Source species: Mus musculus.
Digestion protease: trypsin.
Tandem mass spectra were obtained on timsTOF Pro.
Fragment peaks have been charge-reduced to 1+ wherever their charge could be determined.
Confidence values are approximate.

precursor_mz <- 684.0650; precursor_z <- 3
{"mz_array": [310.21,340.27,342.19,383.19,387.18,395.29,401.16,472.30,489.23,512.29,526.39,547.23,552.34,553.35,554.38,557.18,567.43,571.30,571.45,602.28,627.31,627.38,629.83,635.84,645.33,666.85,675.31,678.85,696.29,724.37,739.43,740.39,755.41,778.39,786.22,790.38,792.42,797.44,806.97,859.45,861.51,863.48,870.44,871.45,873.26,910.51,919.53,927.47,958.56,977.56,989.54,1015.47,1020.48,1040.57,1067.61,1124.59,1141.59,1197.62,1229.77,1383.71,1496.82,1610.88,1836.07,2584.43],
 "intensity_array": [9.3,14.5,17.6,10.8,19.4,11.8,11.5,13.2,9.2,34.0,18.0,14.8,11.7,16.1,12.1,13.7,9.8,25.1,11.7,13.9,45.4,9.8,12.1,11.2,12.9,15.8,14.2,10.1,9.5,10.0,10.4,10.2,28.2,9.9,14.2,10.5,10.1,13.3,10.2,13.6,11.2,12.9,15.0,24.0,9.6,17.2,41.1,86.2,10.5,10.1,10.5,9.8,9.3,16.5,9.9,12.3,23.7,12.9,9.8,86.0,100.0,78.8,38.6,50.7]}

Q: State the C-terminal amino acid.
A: Arginine (R)

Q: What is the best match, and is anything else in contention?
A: TILLLLLETLGDKDHSIR (99%)

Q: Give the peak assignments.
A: 310.21 is b3-H2O, 512.29 is y4, 526.39 is a5, 554.38 is b5, 571.30 is y10²⁺, 627.31 is y5, 740.39 is y13-NH3²⁺, 755.41 is y6, 870.44 is y7, 927.47 is y8, 1040.57 is y9, 1141.59 is y10, 1383.71 is y12, 1496.82 is y13, 1836.07 is y16

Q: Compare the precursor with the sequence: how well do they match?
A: m/z (calc) = 684.0684; error = -5.0 ppm.

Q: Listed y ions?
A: y4, y5, y6, y7, y8, y9, y10, y12, y13 and y16.